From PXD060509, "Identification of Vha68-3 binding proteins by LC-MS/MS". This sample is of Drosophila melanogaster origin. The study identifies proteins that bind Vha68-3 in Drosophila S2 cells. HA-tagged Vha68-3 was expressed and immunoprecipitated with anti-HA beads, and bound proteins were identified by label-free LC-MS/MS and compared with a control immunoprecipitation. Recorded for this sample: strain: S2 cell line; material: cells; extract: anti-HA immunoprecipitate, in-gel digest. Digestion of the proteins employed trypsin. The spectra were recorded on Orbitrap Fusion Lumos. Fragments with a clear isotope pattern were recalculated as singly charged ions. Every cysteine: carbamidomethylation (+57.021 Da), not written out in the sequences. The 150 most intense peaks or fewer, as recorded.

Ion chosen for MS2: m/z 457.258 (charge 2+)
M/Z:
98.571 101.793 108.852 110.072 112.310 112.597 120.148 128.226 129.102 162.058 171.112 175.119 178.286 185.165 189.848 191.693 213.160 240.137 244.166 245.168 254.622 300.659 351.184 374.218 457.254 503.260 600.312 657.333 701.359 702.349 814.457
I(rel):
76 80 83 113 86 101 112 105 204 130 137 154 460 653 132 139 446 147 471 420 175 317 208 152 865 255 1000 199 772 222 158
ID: VLTPEQAR
Assignment confidence: very strong
Elemental formula: C39H68N12O13 | Calculated monoisotopic mass: 912.5029 Da | Explained intensity: 48% | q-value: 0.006 | Protein match: Ribosome assembly factor mrt4 (RpLP0-like, Q7K1Q7) | Residues: 182-189 | Taxon: Drosophila melanogaster | Measured neutral mass: 912.501 Da
Marked peaks:
175.119 → y1
374.218 → y3
503.260 → y4
600.312 → y5
300.659 → y5^2+
701.359 → y6
351.184 → y6^2+
814.457 → y7
213.160 → b2
185.165 → a2